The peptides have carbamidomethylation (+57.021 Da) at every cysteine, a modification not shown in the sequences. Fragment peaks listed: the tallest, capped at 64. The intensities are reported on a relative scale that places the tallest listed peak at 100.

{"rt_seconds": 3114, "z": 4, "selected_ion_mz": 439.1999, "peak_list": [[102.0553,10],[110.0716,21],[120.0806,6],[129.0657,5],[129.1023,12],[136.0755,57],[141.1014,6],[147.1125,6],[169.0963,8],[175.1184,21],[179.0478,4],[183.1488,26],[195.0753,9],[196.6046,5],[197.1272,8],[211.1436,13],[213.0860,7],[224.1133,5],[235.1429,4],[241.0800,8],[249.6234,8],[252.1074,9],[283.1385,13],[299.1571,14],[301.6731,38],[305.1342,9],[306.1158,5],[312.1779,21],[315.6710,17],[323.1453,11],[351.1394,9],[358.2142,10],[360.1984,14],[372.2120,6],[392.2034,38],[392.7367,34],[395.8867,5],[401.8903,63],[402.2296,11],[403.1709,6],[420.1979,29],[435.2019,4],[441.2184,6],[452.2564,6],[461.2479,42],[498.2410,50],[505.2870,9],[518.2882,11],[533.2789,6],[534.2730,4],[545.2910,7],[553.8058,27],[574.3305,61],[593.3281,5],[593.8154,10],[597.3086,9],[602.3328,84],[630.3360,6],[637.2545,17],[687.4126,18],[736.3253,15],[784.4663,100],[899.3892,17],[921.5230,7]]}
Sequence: EEYVRYDSDVGEHR (confidence 90%)
PTMs: none; Formula: C74H108N22O28; Error: +0.1 ppm; Explained intensity: 20%; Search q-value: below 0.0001
Peak labels:
a1 102.0553
immonium H 110.0716
immonium Y 136.0755
y1 175.1184
b2-H2O 241.0800
y4^2+ 249.6234
y5^2+ 299.1571
y2 312.1779
y3 441.2184
y4 498.2410
y5 597.3086
Looks chimeric with: LPANHPLLTGQR, 3+, precursor 439.59. Ions: b2 211.1436, y3 360.1984, y4 461.2479, b5 533.2789, y5 574.3305, b6 630.3360, y6 687.4126, y7 784.4663, y8 921.5230

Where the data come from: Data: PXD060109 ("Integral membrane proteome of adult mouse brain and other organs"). Material from Mus musculus was analysed. Experimental condition: genotype: wild type; material: spleen; extract: integral membrane fraction (carbonate-extracted); time: adult. Proteolytic enzyme: trypsin.